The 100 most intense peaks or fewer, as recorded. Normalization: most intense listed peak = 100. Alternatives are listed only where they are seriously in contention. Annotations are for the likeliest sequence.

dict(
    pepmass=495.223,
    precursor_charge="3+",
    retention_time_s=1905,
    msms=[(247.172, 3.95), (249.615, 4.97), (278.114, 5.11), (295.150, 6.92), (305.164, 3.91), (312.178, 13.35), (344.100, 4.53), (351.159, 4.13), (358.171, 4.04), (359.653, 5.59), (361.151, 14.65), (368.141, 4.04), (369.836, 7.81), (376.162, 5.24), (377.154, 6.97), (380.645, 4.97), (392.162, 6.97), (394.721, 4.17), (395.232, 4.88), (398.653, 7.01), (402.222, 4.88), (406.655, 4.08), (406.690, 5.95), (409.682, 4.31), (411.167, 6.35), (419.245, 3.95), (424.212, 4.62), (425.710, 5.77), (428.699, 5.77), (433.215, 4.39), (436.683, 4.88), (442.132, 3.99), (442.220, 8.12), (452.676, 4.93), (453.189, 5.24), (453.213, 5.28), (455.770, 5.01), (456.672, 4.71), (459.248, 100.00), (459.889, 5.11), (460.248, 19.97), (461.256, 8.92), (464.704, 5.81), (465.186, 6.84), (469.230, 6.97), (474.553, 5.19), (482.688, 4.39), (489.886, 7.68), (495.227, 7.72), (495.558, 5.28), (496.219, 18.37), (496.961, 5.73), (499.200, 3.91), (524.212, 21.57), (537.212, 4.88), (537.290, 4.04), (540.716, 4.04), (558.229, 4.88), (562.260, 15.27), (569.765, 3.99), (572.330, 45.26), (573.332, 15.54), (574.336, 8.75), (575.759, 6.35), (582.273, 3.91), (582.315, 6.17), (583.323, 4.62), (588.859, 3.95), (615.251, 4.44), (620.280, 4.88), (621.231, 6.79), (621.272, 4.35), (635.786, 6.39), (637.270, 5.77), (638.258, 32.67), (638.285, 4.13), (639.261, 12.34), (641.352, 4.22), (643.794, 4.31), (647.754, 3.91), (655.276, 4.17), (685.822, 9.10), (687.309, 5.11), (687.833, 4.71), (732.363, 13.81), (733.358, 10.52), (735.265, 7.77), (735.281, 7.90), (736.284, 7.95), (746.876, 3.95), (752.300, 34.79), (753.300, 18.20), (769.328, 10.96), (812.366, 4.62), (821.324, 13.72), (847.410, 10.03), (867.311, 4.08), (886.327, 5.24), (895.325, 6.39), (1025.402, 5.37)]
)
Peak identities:
y2 +HR: 312.178
y3 +F: 459.248
y4 +I: 572.330
y5 +C(+57.02): 732.363
y8²⁺ +YNN: 562.260
y9²⁺ +Y: 643.794
b3 +QS(-18.01)Y: 361.151
b4 +Y: 524.212
b5 +N: 638.258
b6 +N: 752.300
b8 +C(+57.02)I: 1025.402
b10²⁺ +FH: 655.276
y2-NH3: 295.150
y3-NH3: 442.220
y5-NH3²⁺: 358.171
b5-NH3: 621.231
b6-NH3: 735.281
a4: 496.219
prec³⁺: 495.227
int YN: 278.114
y3 iso1: 460.248
y3 iso2: 461.256
prec³⁺ iso1: 495.558
y4 iso1: 573.332
y4 iso2: 574.336
b5 iso1: 639.261
b6 iso1: 753.300
ID: QS(-18.01)YYNNC(+57.02)IFHR
Estimated confidence: 0.75
Also possible: anything else 0.25
Precursor neutral mass: 1482.647 Da

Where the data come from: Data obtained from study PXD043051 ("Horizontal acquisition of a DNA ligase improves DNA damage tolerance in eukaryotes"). Sample: Adineta vaga. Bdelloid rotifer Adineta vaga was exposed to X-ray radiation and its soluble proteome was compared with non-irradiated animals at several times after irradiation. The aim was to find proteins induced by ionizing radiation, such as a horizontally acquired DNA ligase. Sample conditions: material: whole animal soluble protein extract. The sample was digested using trypsin. These spectra were measured on timsTOF Pro.